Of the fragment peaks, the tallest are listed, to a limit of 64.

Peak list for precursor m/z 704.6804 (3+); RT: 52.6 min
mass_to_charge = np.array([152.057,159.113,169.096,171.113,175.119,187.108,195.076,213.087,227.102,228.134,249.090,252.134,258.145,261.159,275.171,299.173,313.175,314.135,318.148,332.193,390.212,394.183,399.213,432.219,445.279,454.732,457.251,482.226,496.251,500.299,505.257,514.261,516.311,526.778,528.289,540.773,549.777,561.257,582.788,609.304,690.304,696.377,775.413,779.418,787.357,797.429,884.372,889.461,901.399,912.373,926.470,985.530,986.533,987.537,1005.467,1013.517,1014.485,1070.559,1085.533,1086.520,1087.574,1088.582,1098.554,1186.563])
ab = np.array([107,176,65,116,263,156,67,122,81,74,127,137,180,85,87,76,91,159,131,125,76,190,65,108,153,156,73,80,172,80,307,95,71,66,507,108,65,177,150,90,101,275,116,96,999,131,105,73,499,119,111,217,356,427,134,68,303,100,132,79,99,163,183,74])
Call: GRATAAPATETALNPEEQER
Posterior probability: 0.99
Alternatives: none found
Chemical formula: C86H142N28O34; Precursor mass error: -2.3 ppm; Cleavages seen: 14 of 19; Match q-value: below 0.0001; Protein match: Cytochrome c-type biogenesis protein (SPO1881, Q5LS87); Location: 124-143; Taxon: Ruegeria pomeroyi; Observed mass: 2111.019 Da; Stretches of unproven order: G1-A5, Q18-E19
Peak labels: 175.119 y(1); 432.219 y(3); 561.257 y(4); 690.304 y(5); 787.357 y(6); 394.183 y(6)(2+); 901.399 y(7); 1014.485 y(8); 1186.563 y(10); 457.251 b(5); 528.289 b(6); 313.175 b(7)(2+); 696.377 b(8); 797.429 b(9); 399.213 b(9)(2+); 926.470 b(10); 514.261 b(11)(2+); 1098.554 b(12); 549.777 b(12)(2+); 884.372 y(7)-NH3; 779.418 b(9)-H2O; 390.212 b(9)-H2O(2+); 454.732 b(10)-H2O(2+); 505.257 b(11)-H2O(2+); 540.773 b(12)-H2O(2+); 1070.559 a(12); 169.096 internal-AP; 227.102 internal-PE; 228.134 internal-LN; 299.173 internal-ALN

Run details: The study's record names Alteromonas macleodii and Ruegeria pomeroyi DSS-3. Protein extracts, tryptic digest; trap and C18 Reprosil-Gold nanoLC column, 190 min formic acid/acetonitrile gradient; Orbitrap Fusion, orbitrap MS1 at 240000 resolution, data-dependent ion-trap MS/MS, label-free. Proteins were cut into peptides with trypsin. Recorded on Orbitrap Fusion.